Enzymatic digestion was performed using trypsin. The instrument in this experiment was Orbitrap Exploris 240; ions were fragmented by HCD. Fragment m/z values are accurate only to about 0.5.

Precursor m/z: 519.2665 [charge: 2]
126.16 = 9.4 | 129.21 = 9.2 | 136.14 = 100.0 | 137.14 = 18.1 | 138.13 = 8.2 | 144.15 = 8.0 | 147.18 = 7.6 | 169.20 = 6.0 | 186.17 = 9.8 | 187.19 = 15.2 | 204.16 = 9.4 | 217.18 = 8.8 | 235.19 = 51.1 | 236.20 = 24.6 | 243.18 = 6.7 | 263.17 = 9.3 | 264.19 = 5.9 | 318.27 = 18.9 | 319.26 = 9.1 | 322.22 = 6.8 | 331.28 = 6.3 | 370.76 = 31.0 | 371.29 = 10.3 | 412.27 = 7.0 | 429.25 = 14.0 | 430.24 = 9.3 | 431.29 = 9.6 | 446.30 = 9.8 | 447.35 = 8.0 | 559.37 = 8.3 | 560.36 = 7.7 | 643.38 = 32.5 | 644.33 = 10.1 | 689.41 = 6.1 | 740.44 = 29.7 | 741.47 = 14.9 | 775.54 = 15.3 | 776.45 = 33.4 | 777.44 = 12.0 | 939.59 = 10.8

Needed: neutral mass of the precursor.
The expression (m/z − 1.00728) × 2 evaluates to 1036.518 Da.

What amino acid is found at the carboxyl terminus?
Lysine (K)

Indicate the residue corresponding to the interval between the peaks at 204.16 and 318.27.
The peaks are 114.11 apart, matching asparagine (N) with residue mass 114.04.

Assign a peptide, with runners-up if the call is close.
VYSEIQNGK (confidence 0.99)

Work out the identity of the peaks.
y1-H2O 129.21, immonium Y 136.14, y1 147.18, y2-H2O 186.17, y2-NH3 187.19, y2 204.16, a2 235.19, b2 263.17, y3 318.27, a3 322.22, y4-NH3 429.25, y4 446.30, y5 559.37, y7 775.54

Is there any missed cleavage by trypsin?
None.

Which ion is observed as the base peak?
Peak at m/z 136.14, assigned immonium Y: the immonium ion of tyrosine.

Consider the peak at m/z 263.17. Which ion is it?
mz=263.17; ion=b2; description=the first 2 residues (VY), charge 1+

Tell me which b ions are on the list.
b2.